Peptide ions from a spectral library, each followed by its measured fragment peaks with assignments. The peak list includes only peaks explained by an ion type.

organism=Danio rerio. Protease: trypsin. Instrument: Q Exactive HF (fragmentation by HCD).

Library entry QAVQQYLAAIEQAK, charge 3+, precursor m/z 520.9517
[346.209:16](y3)  [457.237:15](y4-H2O)  [475.251:28](y4)  [538.267:21](b5-NH3)  [555.288:46](b5)
[588.335:29](y5)  [659.372:50](y6)  [700.342:16](b6-H2O)  [701.327:25](b6-NH3)  [718.354:24](b6)
[730.410:100](y7)  [843.492:25](y8)
Certainty: 99%

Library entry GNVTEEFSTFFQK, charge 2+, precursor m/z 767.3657
[147.113:36](y1)  [172.071:100](b2)  [258.144:17](y2-NH3)  [271.141:31](b3)  [422.238:29](y3)
[670.365:26](y5)  [757.390:40](y6)  [904.454:35](y7)  [1033.506:46](y8)  [1162.540:36](y9)
[1263.591:54](y10)
Certainty: 99%

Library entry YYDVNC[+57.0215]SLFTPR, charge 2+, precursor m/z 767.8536
[272.172:55](y2)  [299.139:93](a2)  [327.135:27](b2)  [373.219:45](y3)  [442.159:86](b3)
[720.398:41](y6)  [880.433:45](y7)  [994.475:100](y8)  [1093.544:28](y9)  [1208.573:97](y10)
Certainty: 99%

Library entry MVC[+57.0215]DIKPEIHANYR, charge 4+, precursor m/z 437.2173
[203.121:73](a2)  [330.667:39](y5(2+))  [340.187:13](internal-PEI)  [414.230:17](y10(3+))  [452.228:20](y3)
[500.253:100](y8(2+))  [505.916:62](y12(3+))  [523.262:61](y4)  [538.938:24](y13(3+))  [564.299:29](y9(2+))
[620.844:16](y10(2+))  [660.327:45](y5)  [758.358:14](y12(2+))  [999.496:48](y8)
Certainty: 99%

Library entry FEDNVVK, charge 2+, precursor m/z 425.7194
[147.113:66](y1)  [246.182:29](y2)  [249.124:87](a2)  [277.118:23](b2)  [459.291:15](y4)
[574.319:100](y5)  [605.257:8](b5)  [685.354:28](y6-H2O)  [703.364:96](y6)
Certainty: 99%